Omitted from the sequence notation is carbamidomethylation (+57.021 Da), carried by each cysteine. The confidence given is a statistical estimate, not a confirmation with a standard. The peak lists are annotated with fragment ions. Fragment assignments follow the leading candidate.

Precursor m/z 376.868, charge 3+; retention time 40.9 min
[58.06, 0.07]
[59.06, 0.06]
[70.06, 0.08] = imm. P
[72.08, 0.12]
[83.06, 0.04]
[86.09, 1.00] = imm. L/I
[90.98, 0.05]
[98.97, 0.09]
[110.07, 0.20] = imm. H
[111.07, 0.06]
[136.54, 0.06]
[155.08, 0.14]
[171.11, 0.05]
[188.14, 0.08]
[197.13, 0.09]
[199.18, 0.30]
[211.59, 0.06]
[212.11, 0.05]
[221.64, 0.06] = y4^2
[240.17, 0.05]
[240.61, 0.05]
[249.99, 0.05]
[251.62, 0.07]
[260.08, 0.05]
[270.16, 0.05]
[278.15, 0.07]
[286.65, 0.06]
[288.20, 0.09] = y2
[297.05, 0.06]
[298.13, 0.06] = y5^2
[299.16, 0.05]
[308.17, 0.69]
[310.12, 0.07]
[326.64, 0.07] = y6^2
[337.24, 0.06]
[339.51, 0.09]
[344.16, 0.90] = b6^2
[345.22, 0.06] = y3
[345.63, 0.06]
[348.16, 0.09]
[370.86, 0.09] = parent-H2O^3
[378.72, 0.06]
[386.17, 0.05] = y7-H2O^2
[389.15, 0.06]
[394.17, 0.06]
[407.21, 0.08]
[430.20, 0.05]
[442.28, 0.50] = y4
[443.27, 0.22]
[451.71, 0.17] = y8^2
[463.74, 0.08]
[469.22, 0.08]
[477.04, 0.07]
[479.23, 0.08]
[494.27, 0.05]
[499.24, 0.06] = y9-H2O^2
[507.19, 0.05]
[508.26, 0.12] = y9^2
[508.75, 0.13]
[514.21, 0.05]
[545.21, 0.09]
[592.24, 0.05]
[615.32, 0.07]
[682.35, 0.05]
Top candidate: LIIHGDPGIR with a calcium ion in place of two protons (+37.947 Da) (unlocalised)
Estimated probability: 90%
Protein: Uncharacterized protein (HFX_0661, I3R2C5); Position in protein: 4-13; Protein's organism: Haloferax mediterranei

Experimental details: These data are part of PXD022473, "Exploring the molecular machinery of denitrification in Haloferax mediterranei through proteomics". Sample species: Haloferax mediterranei ATCC 33500. Sample conditions: strain: R-4 (ATCC 33500); material: membrane fraction (detergent micelles); genotype: wild type; treatment: anaerobic with 50 mM nitrate (denitrifying); time: 6 days anaerobic incubation; medium: 20% salt water with 0.5% yeast extract; extract: Triton X-100 solubilised membrane proteins; method: reversed-phase peptide LC, positive ESI QTOF, Auto MS/MS. Proteins were digested with trypsin. MS2 fragmentation method: CID.